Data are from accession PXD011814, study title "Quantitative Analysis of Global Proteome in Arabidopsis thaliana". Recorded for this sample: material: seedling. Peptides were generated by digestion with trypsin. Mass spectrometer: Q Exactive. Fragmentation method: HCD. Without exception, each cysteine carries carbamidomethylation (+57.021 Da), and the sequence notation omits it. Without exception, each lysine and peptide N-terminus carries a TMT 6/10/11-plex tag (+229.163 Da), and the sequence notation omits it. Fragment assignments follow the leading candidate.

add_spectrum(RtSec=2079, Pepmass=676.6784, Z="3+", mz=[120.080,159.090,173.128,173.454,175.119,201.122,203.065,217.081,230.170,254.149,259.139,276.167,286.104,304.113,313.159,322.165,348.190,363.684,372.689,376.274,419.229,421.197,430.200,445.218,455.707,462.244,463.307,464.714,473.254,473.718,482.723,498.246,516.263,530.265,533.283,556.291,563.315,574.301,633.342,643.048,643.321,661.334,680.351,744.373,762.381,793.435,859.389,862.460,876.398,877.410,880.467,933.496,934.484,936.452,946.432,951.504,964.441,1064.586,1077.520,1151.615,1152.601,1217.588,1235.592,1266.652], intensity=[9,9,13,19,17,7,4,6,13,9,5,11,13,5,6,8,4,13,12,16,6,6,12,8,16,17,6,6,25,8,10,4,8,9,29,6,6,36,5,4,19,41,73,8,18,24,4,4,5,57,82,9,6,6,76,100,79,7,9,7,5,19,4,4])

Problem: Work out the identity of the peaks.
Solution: 120.080 is imm F; 159.090 is imm W; 173.128 is SI-CO internal; 175.119 is y1; 201.122 is SI internal; 203.065 is N(+0.98)S internal; 217.081 is TN(+0.98) internal; 230.170 is cleaved tag; 259.139 is y2-NH3; 276.167 is y2; 286.104 is STN(+0.98)-H2O internal; 304.113 is STN(+0.98) internal; 348.190 is SIF internal; 419.229 is ASIF internal; 445.218 is y3-NH3; 462.244 is y3; 473.254 is b3; 533.283 is y4; 556.291 is b4-H2O; 574.301 is b4; 633.342 is a5; 643.321 is b5-H2O; 661.334 is b5; 680.351 is y5; 744.373 is b6-H2O; 762.381 is b6; 793.435 is y6; 862.460 is y7-H2O; 877.410 is b7; 880.467 is y7; 933.496 is y8-H2O; 934.484 is y8-NH3; 936.452 is a8; 946.432 is b8-H2O; 951.504 is y8; 964.441 is b8; 1064.586 is y9; 1077.520 is b9; 1151.615 is y10; 1217.588 is b11-H2O; 1235.592 is b11; 1266.652 is y11

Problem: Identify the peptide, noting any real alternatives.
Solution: GGETSTN(+0.98)SIASIFAWTR
P(correct): 99%

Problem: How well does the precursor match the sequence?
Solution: The m/z should be 676.6794 in theory, so the error is -1.4 ppm.

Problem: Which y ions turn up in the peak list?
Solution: y1, y2, y3, y4, y5, y6, y7, y8, y9, y10 and y11.

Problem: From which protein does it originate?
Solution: Cytosolic isocitrate dehydrogenase [NADP] (CICDH, Q9SRZ6), residues 322 to 338; number of other genes with the same peptide: 1.

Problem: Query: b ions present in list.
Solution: b3, b4, b5, b6, b7, b8, b9 and b11.